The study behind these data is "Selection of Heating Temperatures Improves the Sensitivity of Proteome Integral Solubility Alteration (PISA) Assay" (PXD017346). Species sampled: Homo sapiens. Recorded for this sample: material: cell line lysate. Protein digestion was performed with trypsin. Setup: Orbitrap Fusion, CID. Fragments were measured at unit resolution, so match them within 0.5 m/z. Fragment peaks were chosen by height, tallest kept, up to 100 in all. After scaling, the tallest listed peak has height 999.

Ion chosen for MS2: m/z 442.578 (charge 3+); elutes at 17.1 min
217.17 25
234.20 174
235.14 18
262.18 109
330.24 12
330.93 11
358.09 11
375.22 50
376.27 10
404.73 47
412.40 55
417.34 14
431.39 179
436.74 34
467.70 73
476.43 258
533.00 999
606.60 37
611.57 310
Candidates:
1. NFIQYFHK[TMT6plex] (99%)
Monoisotopic mass: 1324.7131 Da | Matched intensity: 73% | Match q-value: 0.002 | Taxon: Homo sapiens | Observed mass: 1324.712 Da | Order not shown by the fragments: Y5-K8
What each peak is: 234.20 is a2; 262.18 is b2; 375.22 is b3; 404.73 is y7+++; 412.40 is y4++; 436.74 is precursor-H2O+++; 476.43 is y5++; 533.00 is y6++; 606.60 is y7++